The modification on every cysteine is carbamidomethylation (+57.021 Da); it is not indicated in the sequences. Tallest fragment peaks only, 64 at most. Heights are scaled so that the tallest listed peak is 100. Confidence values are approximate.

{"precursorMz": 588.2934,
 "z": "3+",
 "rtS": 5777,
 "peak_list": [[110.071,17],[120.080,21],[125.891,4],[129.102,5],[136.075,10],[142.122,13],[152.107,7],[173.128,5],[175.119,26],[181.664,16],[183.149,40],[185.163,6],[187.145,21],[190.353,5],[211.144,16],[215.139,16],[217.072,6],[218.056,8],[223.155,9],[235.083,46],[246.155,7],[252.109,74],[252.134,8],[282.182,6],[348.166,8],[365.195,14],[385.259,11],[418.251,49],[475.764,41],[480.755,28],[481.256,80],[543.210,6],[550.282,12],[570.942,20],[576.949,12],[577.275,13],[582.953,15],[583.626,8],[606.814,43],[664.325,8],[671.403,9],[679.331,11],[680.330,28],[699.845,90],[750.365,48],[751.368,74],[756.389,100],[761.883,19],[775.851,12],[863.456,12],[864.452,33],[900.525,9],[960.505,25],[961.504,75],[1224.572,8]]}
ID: NHIADFDDFFRPIR (confidence 99%)
Monoisotopic mass: 1761.8587 Da
Mass error: -0.2 ppm
Intensity explained: 48%
Cleavages seen: 9 of 13
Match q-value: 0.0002
Source protein: Siderophore exporter MmpL5 (mmpL5, P9WJV1)
Residues: 569-582
Species: Mycobacterium tuberculosis
Peak annotations:
ion	m/z
immonium H	110.071
immonium F	120.080
y1	175.119
int. PI-CO	183.149
int. PI	211.144
b2-NH3	235.083
b2	252.109
b3-NH3	348.166
b3	365.195
y3	385.259
y6²⁺	418.251
y7²⁺	475.764
y13³⁺	550.282
y9²⁺	606.814
y10²⁺	664.325
y5-NH3	671.403
y11²⁺	699.845
y12²⁺	756.389

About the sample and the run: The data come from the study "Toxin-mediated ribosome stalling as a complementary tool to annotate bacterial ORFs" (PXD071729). Organism: Mycobacterium tuberculosis H37Rv. The proteins were cleaved with trypsin. MS used: Orbitrap Eclipse.